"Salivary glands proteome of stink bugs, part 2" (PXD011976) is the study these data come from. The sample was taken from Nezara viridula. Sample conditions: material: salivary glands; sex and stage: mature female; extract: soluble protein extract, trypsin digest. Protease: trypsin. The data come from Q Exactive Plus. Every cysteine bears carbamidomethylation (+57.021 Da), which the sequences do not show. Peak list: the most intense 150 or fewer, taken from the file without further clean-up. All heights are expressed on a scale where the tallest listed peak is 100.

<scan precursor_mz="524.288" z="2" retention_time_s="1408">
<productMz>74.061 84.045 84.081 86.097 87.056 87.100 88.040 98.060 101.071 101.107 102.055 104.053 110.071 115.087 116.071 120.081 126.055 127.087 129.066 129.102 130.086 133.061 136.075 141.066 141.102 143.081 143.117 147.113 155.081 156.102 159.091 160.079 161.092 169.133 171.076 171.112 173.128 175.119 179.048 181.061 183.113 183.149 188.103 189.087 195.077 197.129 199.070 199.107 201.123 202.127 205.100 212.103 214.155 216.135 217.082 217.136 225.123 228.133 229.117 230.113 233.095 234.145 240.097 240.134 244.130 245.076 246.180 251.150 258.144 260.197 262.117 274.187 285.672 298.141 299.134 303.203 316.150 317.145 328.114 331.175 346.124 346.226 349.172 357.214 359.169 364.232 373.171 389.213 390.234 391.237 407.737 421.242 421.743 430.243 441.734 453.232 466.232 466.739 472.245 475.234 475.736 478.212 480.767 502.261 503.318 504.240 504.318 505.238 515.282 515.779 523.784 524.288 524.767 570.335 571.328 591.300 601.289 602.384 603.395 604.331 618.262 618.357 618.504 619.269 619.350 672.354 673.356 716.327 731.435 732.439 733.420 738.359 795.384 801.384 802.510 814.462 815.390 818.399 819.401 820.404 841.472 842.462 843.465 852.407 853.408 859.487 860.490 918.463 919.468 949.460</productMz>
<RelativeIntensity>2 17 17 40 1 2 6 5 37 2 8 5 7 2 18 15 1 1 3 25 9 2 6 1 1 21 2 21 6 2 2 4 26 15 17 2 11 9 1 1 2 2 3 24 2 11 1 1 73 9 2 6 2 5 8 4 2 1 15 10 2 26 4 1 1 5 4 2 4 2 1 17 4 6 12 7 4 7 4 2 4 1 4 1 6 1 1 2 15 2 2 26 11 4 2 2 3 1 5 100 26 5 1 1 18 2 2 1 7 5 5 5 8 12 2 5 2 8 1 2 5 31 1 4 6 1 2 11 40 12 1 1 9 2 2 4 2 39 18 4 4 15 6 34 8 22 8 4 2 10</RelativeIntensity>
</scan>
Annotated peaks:
m/z 86.097: imm(L/I)
m/z 731.435: y7
m/z 101.071: imm(Q)
m/z 161.092: a2
m/z 421.242: y8-18(2+)
m/z 129.102: y1-18
m/z 189.087: b2
m/z 859.487: y8
m/z 147.113: y1
m/z 503.318: y5
m/z 84.081: imm(K-17)
m/z 84.045: imm(Q-17)
m/z 171.076: b2-18
m/z 390.234: y4
m/z 842.462: y8-17
m/z 732.439: y7 iso1
m/z 299.134: b3-18
m/z 421.743: y8-18(2+) iso1
m/z 130.086: y1-17
m/z 860.490: y8 iso1
m/z 303.203: y3
m/z 515.282: precursor-18(2+)
m/z 317.145: b3
m/z 843.465: y8-17 iso1
m/z 88.040: imm(D)
m/z 298.141: int. DLS-18
m/z 524.288: precursor(2+)
m/z 515.779: precursor-18(2+) iso1
m/z 316.150: int. DLS
m/z 246.180: y2
m/z 258.144: int. LSG
m/z 430.243: y8(2+)
m/z 841.472: y8-18
m/z 101.107: imm(K)
m/z 74.061: imm(T)
m/z 504.318: y5 iso1
m/z 87.100: imm(L/I) iso1
m/z 391.237: y4 iso1
m/z 480.767: y9(2+)
m/z 240.134: int. LSG-18
m/z 244.130: int. SGV
m/z 357.214: y7-18(2+)
m/z 373.171: int. DLSG
Top candidate: STQIDLSGVK 99%
Mods: none
Molecular formula: C44H78N12O17
Matched intensity: 38%
Bonds covered: 8 of 9
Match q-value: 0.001
Taxon: Nezara viridula
Measured neutral mass: 1046.561 Da
Order not fixed by the main ion series: I4-D5